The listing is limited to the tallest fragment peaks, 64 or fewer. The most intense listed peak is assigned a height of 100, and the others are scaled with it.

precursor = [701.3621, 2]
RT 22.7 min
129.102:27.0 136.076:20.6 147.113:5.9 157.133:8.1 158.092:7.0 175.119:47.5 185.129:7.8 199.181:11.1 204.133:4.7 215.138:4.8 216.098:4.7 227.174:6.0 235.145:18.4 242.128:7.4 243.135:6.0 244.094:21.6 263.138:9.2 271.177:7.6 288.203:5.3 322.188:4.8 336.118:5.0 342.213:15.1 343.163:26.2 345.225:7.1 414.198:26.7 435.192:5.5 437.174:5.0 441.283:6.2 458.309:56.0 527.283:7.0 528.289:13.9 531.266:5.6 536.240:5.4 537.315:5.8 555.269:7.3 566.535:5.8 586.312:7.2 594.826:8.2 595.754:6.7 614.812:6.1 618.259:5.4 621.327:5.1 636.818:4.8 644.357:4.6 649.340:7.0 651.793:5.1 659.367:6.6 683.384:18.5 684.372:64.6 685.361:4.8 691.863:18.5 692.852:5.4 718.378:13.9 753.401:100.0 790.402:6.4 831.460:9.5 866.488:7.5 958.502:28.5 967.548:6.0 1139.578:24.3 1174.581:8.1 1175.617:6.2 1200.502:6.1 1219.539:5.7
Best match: VYGDTIPQPQAGR
Conf.: 0.99
Elemental formula: C61H96N18O20 | Calculated mass: 1400.7048 Da | Explained intensity: 33% | Backbone bonds with an ion: 6 of 12 | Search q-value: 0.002 | Precursor neutral mass: 1400.710 Da
Peak assignments: 753.401 (y7), 175.119 (y1), 1139.578 (y11), 136.076 (Imm-Y), 235.145 (a2), 528.289 (y5), 263.138 (b2), 866.488 (y8), 158.092 (y1-NH3), 967.548 (y9), 435.192 (b4), 692.852 (precursor-NH3^2), 536.240 (b5), 336.118 (int(YGD))

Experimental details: Digestion enzyme: trypsin. Precursors were fragmented using HCD; instrument: LTQ Orbitrap Elite.